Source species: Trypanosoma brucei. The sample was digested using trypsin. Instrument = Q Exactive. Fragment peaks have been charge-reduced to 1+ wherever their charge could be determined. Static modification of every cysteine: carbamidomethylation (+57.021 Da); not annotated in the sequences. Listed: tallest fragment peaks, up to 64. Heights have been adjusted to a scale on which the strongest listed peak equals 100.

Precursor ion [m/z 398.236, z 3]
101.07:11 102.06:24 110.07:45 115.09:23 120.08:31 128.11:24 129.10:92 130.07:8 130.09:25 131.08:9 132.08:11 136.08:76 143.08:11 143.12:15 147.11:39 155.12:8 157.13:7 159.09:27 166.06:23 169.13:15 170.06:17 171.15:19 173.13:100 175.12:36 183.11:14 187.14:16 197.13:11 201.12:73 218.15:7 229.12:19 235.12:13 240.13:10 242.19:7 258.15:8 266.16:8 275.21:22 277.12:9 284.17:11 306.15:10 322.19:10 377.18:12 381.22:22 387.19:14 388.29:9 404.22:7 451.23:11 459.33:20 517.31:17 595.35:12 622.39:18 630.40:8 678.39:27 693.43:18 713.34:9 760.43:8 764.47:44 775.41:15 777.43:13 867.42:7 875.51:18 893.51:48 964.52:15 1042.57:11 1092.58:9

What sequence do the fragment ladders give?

The precursor's neutral mass is 1191.686 Da, given m/z 398.236 and charge 3+.

For the y series, read from the C-terminus and start from water plus a proton (19.018):
y1 147.11: +128.09 = K
y2 275.21: +128.10 = K
y3 388.29: +113.08 = L/I
y4 459.33: +71.04 = A
y5 622.39: +163.06 = Y
y6 693.43: +71.04 = A
y7 764.47: +71.04 = A
y8 893.51: +129.04 = E
Spacing between the final y ion and MH+: 299.18 = a gap that this step does not resolve

The steps fix [299.18 Da]EAAYALKK, where a mass stands for residues that they leave open. Mass does not tell L from I, so L stands for either.

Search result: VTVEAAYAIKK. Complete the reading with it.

- VTV: calculated 299.185, observed 299.18
Total: 1191.686 Da calculated, 1191.686 Da from the precursor.

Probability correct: 0.99
Annotated peaks:
102.06 → imm(E)
129.10 → y1-H2O
130.09 → y1-NH3
136.08 → imm(Y)
147.11 → y1
173.13 → a2
183.11 → b2-H2O
201.12 → b2
275.21 → y2
306.15 → int AAY
377.18 → int AAYA
388.29 → y3
459.33 → y4
622.39 → y5
693.43 → y6
764.47 → y7
893.51 → y8